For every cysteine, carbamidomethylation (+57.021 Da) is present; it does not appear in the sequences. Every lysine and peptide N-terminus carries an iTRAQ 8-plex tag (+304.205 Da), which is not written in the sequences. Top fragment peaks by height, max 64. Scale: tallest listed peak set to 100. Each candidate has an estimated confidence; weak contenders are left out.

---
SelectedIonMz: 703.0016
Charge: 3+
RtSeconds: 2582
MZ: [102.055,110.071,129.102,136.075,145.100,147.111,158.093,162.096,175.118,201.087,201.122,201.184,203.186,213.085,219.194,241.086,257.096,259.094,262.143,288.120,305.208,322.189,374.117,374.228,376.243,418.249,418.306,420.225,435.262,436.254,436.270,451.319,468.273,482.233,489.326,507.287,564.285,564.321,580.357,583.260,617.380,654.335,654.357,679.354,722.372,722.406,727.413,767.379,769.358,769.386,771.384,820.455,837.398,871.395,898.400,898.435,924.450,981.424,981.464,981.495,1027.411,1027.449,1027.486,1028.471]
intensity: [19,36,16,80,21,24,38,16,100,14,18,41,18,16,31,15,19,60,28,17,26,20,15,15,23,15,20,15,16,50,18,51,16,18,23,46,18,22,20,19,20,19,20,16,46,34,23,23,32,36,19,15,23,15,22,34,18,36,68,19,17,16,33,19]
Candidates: {"MAFDEEVGSDSAELFR": "99%"}
Molecular formula: C84[13C]7H139N22[15N]O32S
Calculated monoisotopic mass: 2105.9882 Da
Cleavages seen: 13 of 15
Protein match: SET binding factor 1 (SBF1, A0ABI7YBL5)
Protein positions: 1000-1015
Protein's organism: Felis catus
Measured neutral mass: 2105.983 Da
Labelled peaks: 102.06 = imm(E), 158.09 = y1-NH3, 175.12 = y1, 288.12 = internal SAE, 322.19 = y2, 374.12 = internal DEE, 418.25 = y3-NH3, 436.25 = b1, 482.23 = y9-H2O²⁺, 507.29 = b2, 564.32 = y4, 654.36 = b3, 722.37 = y6, 769.39 = b4, 837.40 = y7, 898.44 = b5, 924.45 = y8, 981.46 = y9, 1027.49 = b6

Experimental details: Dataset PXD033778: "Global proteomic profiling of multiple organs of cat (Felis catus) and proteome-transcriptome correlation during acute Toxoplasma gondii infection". The sample originates from Felis catus. The sample: time: 7 days post-infection. Digestion protease: trypsin. Instrument used: TripleTOF 5600.